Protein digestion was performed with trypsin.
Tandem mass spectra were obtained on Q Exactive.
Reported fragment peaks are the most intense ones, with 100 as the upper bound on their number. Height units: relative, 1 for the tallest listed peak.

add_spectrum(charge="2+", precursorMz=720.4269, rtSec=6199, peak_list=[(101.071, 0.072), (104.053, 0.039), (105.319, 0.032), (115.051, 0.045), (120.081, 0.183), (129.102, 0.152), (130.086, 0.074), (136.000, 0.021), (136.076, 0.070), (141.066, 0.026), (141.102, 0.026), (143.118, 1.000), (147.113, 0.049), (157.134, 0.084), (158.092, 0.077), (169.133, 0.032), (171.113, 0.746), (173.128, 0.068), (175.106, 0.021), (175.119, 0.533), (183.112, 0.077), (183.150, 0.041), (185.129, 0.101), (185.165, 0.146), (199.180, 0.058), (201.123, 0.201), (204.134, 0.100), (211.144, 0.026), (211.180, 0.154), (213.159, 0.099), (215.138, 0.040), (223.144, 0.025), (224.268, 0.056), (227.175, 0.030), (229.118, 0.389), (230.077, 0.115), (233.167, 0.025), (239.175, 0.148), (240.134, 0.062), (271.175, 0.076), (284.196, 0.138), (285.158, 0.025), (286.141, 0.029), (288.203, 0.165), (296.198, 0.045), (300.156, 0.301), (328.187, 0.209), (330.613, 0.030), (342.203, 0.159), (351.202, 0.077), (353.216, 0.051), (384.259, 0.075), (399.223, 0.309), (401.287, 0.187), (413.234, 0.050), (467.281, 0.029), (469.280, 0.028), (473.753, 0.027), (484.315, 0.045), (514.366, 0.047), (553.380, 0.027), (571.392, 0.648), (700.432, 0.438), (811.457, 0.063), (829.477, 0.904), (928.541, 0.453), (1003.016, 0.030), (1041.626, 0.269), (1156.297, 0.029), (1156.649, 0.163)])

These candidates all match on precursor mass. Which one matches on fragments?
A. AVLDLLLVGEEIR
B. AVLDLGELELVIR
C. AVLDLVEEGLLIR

C, which is AVLDLVEEGLLIR.

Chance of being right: 0.99
Fragment matches:
175.119  y1
288.203  y2
401.287  y3
514.366  y4
571.392  y5
700.432  y6
829.477  y7
928.541  y8
1041.626  y9
1156.649  y10
171.113  b2
284.196  b3
399.223  b4
158.092  y1-17
271.175  y2-17
384.259  y3-17
342.203  y6-17^2
811.457  y7-18
143.118  a2
185.165  internal VL-28
199.180  internal LL-28
201.123  internal LD-28
213.159  internal VL
227.175  internal LL
229.118  internal LD
300.156  internal EGL
328.187  internal VLD